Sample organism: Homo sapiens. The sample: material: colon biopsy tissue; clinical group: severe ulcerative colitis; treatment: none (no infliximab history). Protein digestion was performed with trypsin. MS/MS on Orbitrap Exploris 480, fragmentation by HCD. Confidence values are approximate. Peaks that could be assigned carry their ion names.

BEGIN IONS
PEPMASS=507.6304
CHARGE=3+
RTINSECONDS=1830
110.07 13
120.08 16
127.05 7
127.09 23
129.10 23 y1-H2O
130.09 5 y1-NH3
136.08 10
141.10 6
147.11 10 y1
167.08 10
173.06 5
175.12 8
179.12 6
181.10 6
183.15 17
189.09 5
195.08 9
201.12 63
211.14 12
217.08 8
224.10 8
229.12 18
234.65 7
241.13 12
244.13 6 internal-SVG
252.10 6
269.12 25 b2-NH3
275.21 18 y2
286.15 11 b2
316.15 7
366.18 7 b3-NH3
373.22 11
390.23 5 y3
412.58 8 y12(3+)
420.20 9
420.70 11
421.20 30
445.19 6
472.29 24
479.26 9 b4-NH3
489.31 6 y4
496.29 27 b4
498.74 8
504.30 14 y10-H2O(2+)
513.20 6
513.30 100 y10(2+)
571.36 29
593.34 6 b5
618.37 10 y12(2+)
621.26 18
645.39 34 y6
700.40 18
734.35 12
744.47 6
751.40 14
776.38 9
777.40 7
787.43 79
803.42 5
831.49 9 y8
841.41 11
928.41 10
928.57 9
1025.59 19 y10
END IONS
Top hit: K[Carbamyl]NPLPPSVGVVDKK, probability 70%; else [Carbamyl]-KNPLPPSVGVVDKK, probability 15%
Taxon: Homo sapiens; Observed mass: 1519.869 Da